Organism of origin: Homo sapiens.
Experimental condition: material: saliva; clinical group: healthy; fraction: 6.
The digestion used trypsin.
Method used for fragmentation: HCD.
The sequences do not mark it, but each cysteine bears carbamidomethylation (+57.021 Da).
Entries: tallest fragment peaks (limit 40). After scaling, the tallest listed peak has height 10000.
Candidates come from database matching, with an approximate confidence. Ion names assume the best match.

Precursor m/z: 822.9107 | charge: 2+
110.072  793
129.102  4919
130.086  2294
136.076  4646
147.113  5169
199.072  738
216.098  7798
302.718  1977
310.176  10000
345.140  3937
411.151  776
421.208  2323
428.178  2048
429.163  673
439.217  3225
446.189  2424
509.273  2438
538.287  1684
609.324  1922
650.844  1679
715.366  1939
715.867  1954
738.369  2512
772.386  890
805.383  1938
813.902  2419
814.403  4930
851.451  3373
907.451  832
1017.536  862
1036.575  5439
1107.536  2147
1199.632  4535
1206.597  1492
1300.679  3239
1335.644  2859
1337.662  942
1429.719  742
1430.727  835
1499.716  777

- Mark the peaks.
  129.102: y1-H2O; 130.086: y1-NH3; 136.076: imm(Y); 147.113: y1; 199.072: b2-NH3; 216.098: b2; 310.176: y2; 345.140: b3; 421.208: y3-H2O; 428.178: b4-H2O; 429.163: b4-NH3; 439.217: y3; 446.189: b4; 538.287: y4; 609.324: y5; 650.844: y11(2+); 715.366: y12(2+); 715.867: y12(2+) isotope; 738.369: y6; 772.386: y13(2+); 813.902: precursor-H2O(2+); 814.403: precursor-NH3(2+); 851.451: y7; 907.451: b8; 1036.575: y9; 1107.536: b10; 1199.632: y10; 1206.597: b11; 1300.679: y11; 1335.644: b12; 1429.719: y12; 1430.727: y12 isotope

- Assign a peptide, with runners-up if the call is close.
  TNETYGKLEAVQ(deam)YK, 0.99

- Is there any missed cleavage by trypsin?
  The sequence shows 1: after K7.